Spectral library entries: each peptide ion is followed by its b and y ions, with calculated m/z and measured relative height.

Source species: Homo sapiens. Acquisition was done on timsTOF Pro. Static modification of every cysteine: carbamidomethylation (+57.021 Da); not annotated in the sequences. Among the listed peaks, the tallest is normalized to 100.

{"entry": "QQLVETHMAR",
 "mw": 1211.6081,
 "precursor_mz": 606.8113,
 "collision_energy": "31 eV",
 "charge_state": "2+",
 "Mz": [257.124,370.208,377.197,469.277,514.255,598.320,615.303,744.346,843.414,956.498],
 "I": [47,16,20,13,8,36,48,100,56,51],
 "ion": ["b2","b3","y3","b4","y4","b5","y5","y6","y7","y8"]}

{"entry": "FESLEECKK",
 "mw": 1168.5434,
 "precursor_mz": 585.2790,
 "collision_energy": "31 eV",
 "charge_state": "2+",
 "Mz": [277.118,364.150,435.238,564.281,693.324,806.408,893.440,1022.482],
 "I": [79,44,77,90,100,90,48,75],
 "ion": ["b2","b3","y3","y4","y5","y6","y7","y8"]}

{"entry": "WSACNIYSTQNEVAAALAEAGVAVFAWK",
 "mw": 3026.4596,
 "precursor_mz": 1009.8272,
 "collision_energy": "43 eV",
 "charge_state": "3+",
 "Mz": [404.229,551.298,650.366,732.313,877.493,895.377,948.530,1077.573,1148.610,1403.768],
 "I": [77,62,81,57,17,51,57,36,21,100],
 "ion": ["y3","y4","y5","b6","y8","b7","y9","y10","y11","y14"]}

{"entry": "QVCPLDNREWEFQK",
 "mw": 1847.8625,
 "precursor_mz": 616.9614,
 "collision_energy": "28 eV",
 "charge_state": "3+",
 "Mz": [388.165,422.240,551.282,568.778,626.291,682.833,714.322,731.360,737.362,811.375,851.886,860.909,1136.548],
 "I": [41,37,40,100,57,49,34,40,50,56,62,37,39],
 "ion": ["b3","y3","y4","y8 2+","y9 2+","y10 2+","b11 2+","y11 2+","y5","y12 2+","b13 2+","y13 2+","y8"]}

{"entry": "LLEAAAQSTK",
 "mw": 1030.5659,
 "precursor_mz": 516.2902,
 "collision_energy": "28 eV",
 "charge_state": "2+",
 "Mz": [227.175,335.193,356.218,463.251,498.292,534.288,605.325,676.362,805.405,918.489],
 "I": [46,52,68,21,13,73,58,100,71,11],
 "ion": ["b2","y3","b3","y4","b5","y5","y6","y7","y8","y9"]}

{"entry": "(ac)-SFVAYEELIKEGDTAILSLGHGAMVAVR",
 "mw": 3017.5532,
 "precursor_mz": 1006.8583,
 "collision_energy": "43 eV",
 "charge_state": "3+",
 "Mz": [420.729,447.224,703.392,739.330,868.372,897.472,963.017,981.456,1097.588,1210.672,1351.678],
 "I": [88,100,45,12,29,56,25,12,12,37,28],
 "ion": ["y8 2+","b4","y7","b6","b7","y9","y19 2+","b8","y11","y12","b11"]}

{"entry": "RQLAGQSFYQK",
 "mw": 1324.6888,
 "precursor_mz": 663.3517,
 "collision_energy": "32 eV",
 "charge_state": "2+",
 "Mz": [275.171,438.235,469.288,526.310,654.368,672.335,741.400,888.469,928.452,1051.532,1169.595,1179.591],
 "I": [19,77,40,50,100,33,49,69,10,39,9,8],
 "ion": ["y2","y3","b4","b5","b6","y5","b7","b8","y8","b9","y10","b10"]}

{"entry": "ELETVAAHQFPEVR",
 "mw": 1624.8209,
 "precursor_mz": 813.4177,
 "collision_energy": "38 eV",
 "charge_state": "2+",
 "Mz": [500.283,572.293,643.330,647.351,714.367,775.410,912.469,983.506,1054.543,1126.553,1254.659,1352.648],
 "I": [25,33,41,100,61,56,9,9,42,10,12,27],
 "ion": ["y4","b5","b6","y5","b7","y6","y7","y8","y9","b10","y11","b12"]}

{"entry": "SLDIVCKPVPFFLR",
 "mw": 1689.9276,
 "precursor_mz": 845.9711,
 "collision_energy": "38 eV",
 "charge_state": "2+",
 "Mz": [288.203,316.150,429.234,435.271,679.393,875.514,1003.609,1163.639,1262.708,1490.819],
 "I": [52,33,29,57,62,100,51,25,17,22],
 "ion": ["y2","b3","b4","y3","y5","y7","y8","y9","y10","y12"]}

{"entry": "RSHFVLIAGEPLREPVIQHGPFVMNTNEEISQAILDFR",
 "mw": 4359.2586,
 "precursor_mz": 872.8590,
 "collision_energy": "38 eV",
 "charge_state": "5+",
 "Mz": [314.172,322.187,462.774,475.259,550.298,555.806,663.382,734.420,862.478,949.510,958.049,1062.594,1090.608,1110.605,1119.119,1191.637,1223.595,1320.679],
 "I": [33,34,36,100,71,40,30,63,25,53,65,26,28,61,68,21,42,34],
 "ion": ["b5 2+","y2","b8 2+","y8 2+","y4","b10 2+","y5","y6","y7","y8","b17 2+","y9","b19 2+","b10","b20 2+","y10","y21 2+","y11"]}

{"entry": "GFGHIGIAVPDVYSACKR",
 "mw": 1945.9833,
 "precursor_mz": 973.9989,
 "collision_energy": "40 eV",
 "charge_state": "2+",
 "Mz": [399.178,463.245,512.262,569.283,682.367,753.404,852.473,883.445,1095.525,1194.594,1265.631,1378.715,1435.736],
 "I": [66,32,100,34,100,100,81,31,32,37,46,34,71],
 "ion": ["b4","y3","b5","b6","b7","b8","b9","y7","y9","y10","y11","y12","y13"]}

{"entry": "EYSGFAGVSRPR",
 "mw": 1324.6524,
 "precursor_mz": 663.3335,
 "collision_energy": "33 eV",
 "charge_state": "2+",
 "Mz": [272.172,293.113,380.145,515.305,614.373,671.395,742.432,811.362,889.500,946.522,1054.495],
 "I": [100,60,40,49,53,69,46,64,74,13,31],
 "ion": ["y2","b2","b3","y4","y5","y6","y7","b8","y8","y9","b10"]}

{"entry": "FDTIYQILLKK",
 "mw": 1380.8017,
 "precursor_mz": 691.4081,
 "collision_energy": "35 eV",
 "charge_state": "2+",
 "Mz": [263.103,275.208,364.150,477.234,501.376,614.460,640.298,742.519,881.440,905.582,1018.666],
 "I": [100,55,23,9,53,42,67,47,43,41,43],
 "ion": ["b2","y2","b3","b4","y4","y5","b5","y6","b7","y7","y8"]}

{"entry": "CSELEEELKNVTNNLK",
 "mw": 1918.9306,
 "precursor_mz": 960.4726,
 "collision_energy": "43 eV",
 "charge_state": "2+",
 "Mz": [377.113,490.197,589.330,619.239,748.282,802.442,930.537,1043.621,1118.503,1232.546,1301.706,1546.705],
 "I": [85,52,100,34,39,68,32,42,69,68,15,35],
 "ion": ["b3","b4","y5","b5","b6","y7","y8","y9","b9","b10","y11","b13"]}